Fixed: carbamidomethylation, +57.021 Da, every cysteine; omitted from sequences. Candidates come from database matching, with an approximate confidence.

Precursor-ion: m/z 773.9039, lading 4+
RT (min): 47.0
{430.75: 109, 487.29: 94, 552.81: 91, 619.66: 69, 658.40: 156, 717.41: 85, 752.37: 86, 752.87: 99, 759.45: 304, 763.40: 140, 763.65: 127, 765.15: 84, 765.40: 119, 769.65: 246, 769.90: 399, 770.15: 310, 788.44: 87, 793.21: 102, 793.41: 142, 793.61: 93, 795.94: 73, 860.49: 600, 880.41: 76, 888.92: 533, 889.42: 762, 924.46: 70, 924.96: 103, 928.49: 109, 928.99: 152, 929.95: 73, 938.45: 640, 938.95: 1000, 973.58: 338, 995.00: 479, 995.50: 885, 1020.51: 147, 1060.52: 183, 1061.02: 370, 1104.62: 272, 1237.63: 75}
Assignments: no ion series assigned
Proposed peptides: unknown

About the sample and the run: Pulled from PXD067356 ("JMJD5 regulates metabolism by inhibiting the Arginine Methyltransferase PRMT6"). Species in the dataset: Homo sapiens and Mus musculus. The sample: genotype: JMJD5 catalytically dead mutant. The peptides come from proteins digested with trypsin. Data were collected with HCD fragmentation on Orbitrap Fusion Lumos.